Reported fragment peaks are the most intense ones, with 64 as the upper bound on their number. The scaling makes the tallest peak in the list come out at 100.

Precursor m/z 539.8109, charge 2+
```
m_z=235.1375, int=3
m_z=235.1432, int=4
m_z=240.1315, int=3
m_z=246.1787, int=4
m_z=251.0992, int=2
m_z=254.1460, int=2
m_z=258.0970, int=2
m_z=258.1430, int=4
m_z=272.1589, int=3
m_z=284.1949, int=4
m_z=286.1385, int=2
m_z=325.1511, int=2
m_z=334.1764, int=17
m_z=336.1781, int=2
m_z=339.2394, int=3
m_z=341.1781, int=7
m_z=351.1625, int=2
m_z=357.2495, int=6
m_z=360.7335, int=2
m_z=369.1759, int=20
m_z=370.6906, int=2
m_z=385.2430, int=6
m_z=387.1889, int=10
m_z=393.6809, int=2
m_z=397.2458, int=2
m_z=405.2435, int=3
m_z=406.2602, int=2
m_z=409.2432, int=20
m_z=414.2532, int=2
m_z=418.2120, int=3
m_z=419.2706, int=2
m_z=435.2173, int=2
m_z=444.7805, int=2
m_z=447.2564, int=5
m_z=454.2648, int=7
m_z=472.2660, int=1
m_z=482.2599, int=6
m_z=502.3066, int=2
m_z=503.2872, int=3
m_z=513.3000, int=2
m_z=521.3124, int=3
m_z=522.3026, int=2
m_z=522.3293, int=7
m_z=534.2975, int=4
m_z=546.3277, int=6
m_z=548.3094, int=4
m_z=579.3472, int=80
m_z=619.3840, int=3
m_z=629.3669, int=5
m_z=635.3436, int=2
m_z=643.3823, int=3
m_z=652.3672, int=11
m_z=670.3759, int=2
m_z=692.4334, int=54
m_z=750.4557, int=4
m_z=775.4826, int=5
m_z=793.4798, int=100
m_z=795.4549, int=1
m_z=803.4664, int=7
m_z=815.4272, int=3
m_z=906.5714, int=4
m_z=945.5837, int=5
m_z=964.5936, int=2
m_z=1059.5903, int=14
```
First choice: DGLTIGLYVK
Estimated confidence: confident, 99%
Mods: none; Matched intensity: 74%; Protein: TonB-dependent receptor (CCNA_03227, A0A0H3CB54); Residues: 745-754; Taxon: Caulobacter vibrioides; Observed mass: 1077.607 Da
Identified fragments:
246.1787	y2
258.1430	a3
272.1589	internal GLT
284.1949	internal IGL
286.1385	b3
334.1764	internal GLY
369.1759	b4-H2O
385.2430	internal GLTI
387.1889	b4
397.2458	y7++
409.2432	y3
444.7805	y8-H2O++
447.2564	internal IGLY
482.2599	b5-H2O
522.3293	y4
579.3472	y5
652.3672	b7-H2O
670.3759	b7
692.4334	y6
775.4826	y7-H2O
793.4798	y7
815.4272	b8-H2O
906.5714	y8
945.5837	y9-H2O

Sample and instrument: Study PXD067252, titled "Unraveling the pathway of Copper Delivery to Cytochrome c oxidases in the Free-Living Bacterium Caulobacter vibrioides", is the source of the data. Source organism: Caulobacter vibrioides NA1000. Experimental condition: strain: NA1000; material: whole cells. Peptides were produced with trypsin as the protease. Which instrument? timsTOF Pro.